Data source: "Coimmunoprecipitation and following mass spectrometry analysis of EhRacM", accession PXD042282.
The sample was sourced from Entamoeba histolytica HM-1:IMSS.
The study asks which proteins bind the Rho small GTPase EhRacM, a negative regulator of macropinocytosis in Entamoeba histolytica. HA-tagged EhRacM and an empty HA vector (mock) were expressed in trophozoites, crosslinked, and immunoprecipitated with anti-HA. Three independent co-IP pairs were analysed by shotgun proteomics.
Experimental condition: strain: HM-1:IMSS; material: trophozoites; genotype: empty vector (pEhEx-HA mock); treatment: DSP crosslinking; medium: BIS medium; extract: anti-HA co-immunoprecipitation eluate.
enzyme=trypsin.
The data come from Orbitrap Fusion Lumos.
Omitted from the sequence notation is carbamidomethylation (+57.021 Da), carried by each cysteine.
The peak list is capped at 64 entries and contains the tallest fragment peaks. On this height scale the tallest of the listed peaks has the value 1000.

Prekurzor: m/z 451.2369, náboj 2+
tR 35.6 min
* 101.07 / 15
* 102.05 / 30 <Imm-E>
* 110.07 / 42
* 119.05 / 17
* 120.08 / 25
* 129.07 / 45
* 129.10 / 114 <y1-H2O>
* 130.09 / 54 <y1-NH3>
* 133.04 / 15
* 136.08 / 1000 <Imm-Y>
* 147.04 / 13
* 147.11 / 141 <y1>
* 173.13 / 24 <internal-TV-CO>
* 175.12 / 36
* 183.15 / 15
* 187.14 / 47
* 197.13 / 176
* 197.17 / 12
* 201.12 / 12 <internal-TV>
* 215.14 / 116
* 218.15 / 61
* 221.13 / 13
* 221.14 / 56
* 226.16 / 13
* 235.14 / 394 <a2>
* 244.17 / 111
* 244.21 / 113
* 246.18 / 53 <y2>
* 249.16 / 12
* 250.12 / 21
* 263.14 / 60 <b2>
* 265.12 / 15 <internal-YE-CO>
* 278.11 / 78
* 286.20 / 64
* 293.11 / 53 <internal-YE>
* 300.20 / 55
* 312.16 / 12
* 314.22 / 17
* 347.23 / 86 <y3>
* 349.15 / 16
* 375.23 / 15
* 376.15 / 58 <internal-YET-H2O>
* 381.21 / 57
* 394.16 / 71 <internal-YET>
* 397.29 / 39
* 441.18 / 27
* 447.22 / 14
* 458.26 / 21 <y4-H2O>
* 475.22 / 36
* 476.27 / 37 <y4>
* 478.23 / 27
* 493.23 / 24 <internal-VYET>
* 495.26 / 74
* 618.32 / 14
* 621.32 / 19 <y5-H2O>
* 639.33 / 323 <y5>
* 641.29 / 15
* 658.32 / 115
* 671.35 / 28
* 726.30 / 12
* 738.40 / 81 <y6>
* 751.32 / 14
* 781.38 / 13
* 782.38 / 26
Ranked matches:
1. YVYETVK [almost certain, 99%]
Modifications: none; Formula: C43H64N8O13; Precursor error: -0.0 ppm; Protein match: G domain-containing protein (EHI_011270, C4M7D6); Species: Entamoeba histolytica; Precursor neutral mass: 900.459 Da